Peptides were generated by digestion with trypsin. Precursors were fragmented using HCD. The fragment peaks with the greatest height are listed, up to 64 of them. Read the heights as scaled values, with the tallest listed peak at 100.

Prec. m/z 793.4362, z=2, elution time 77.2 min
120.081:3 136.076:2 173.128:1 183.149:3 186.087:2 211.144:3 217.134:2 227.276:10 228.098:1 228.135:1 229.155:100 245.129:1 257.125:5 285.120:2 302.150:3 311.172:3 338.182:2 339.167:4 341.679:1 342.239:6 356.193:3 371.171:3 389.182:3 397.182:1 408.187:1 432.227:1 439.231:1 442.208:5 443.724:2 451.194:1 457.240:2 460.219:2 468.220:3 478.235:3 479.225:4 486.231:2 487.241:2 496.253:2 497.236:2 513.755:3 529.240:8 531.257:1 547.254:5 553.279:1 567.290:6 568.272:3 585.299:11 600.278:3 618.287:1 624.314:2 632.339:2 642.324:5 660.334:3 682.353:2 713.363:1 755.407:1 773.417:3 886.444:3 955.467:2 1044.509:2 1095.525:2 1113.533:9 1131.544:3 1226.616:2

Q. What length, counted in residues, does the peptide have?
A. 17 residues in total.

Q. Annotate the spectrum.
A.
y2	229.155
y3	342.239
b2	186.087
b3	257.125
b4	356.193
b7	585.299
b8	682.353
b10	886.444
b12	1044.509
b13	1131.544
y2-H2O	211.144
b4-H2O	338.182
b4-NH3	339.167
b6-H2O	496.253
b6-NH3	497.236
b7-H2O	567.290
b7-NH3	568.272
b11-H2O	955.467
b13-H2O	1113.533
b14-H2O	1226.616
internal-PF-CO	217.134
internal-GAV	228.135
internal-PF	245.129
internal-PFG	302.150
internal-PFGS	389.182
internal-PFGSA	460.219
internal-PFGSAS	547.254
Imm-F	120.081

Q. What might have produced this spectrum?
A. QGAVSAAPFGSASILPI
How sure: 0.99
Runners-up: n/a

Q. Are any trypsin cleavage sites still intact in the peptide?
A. No, none.